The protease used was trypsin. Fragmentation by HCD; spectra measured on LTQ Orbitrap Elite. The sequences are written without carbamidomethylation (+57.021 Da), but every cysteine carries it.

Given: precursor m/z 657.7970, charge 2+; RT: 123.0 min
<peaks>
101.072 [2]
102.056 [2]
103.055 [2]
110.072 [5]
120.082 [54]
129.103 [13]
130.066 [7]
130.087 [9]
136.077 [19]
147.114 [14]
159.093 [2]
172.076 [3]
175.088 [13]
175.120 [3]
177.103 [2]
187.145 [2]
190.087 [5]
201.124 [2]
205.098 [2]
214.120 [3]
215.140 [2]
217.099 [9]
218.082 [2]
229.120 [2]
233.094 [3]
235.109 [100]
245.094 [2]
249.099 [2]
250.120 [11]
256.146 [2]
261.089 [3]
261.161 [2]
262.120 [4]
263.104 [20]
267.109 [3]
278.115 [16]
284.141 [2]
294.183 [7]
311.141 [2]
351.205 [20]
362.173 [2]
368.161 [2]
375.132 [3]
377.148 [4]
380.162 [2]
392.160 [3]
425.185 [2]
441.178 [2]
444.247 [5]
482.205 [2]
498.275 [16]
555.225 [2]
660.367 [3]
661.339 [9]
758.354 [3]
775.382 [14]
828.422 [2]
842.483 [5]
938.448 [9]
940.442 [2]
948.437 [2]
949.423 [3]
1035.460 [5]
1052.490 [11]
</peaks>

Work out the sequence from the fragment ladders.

The precursor's neutral mass is 1313.579 Da, given m/z 657.7970 and charge 2+.

y ladder (C-terminus first), start = water + proton (19.018):
y1 147.114: +128.096 = K
y2 294.183: +147.069 = F
y3 351.205: +57.022 = G
y4 498.275: +147.070 = F
y5 661.339: +163.064 = Y
y6 775.382: +114.043 = N
y7 938.448: +163.066 = Y
y8 1052.490: +114.042 = N
MH+ exceeds the last y ion by 262.10, corresponding to tentatively D + F, or M + M, order unknown

Stepping through the b ions from the N-terminus, beginning from a proton (1.007):
b2 263.104: +262.097 = tentatively D + F, or M + M, order unknown
b3 377.148: +114.044 = N

That gives [262.097]NYNYFGFK; these steps do not settle the rest.

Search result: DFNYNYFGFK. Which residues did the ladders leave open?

262.097 Da is DF, whose residues add up to 262.095.
Its calculated mass is 1313.572 Da, and the precursor gives 1313.579.

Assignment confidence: 99%
Annotation:
| m/z | ion |
|---|---|
| 120.082 | Imm-F |
| 129.103 | y1-H2O |
| 130.087 | y1-NH3 |
| 136.077 | Imm-Y |
| 147.114 | y1 |
| 177.103 | internal FG-CO |
| 205.098 | internal FG |
| 235.109 | a2 |
| 245.094 | b2-H2O |
| 250.120 | internal NY-CO |
| 262.120 | internal FN |
| 263.104 | b2 |
| 278.115 | internal NY |
| 294.183 | y2 |
| 311.141 | internal YF |
| 351.205 | y3 |
| 368.161 | internal YFG |
| 377.148 | b3 |
| 392.160 | internal NYN |
| 425.185 | internal FNY |
| 441.178 | internal YNY |
| 482.205 | internal NYFG |
| 498.275 | y4 |
| 555.225 | internal NYNY |
| 661.339 | y5 |
| 758.354 | y6-NH3 |
| 775.382 | y6 |
| 938.448 | y7 |
| 1035.460 | y8-NH3 |
| 1052.490 | y8 |